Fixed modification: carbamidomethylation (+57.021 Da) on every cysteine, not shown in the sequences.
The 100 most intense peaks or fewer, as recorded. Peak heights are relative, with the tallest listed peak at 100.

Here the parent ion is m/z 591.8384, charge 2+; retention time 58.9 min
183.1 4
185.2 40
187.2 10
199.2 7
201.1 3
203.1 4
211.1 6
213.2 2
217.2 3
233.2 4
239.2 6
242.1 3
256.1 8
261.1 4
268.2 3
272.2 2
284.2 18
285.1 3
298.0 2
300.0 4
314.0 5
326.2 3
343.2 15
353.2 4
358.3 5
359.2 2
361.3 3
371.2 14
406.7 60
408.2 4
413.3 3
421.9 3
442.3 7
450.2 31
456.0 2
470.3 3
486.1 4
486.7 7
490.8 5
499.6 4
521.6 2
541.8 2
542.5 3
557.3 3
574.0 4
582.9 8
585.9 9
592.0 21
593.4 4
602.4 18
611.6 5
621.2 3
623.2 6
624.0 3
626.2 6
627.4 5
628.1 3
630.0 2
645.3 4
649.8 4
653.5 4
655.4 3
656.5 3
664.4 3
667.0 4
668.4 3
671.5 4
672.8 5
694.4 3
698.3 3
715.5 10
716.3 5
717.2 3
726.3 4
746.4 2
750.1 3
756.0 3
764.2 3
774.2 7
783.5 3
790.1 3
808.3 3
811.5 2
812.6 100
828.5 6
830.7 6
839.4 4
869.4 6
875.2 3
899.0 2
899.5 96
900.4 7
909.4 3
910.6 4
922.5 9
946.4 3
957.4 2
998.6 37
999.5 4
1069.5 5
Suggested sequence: ALVSPLCVPAR
Confidence: 0.99
Modifications: only the fixed ones
Formula: C52H91N15O14S
Calculated mass: 1181.6591 Da
Mass error: +2.7 ppm
Intensity explained: 57%
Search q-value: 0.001
From protein: G2 and S phase-expressed protein 1 (Gtse1, Q8R080)
Residues: 538-548
Protein's organism: Mus musculus
Measured neutral mass: 1181.662 Da
Residues whose order the peaks leave open: A1-L2, P9-R11
Peak identities:
mz,ion
812.6,y7
899.5,y8
406.7,y7++
185.2,b2
998.6,y9
450.2,y8++
602.4,y5
284.2,b3
343.2,y3
371.2,b4
715.5,y6
442.3,y4
900.4,y8 isotope
716.3,y6 isotope
353.2,b4-H2O
999.5,y9 isotope
326.2,y3-NH3

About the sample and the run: The sample material stems from Mus musculus. Experimental condition: material: oncogene-expressing (E1A, HRas G12V) mouse embryonic fibroblasts; genotype: Rnf144b knockdown (shRNA); medium: DMEM with 10% FBS. Enzyme: trypsin. Spectra from Orbitrap Eclipse, fragmentation method HCD. The fragment scans are low resolution (about ±0.5 m/z).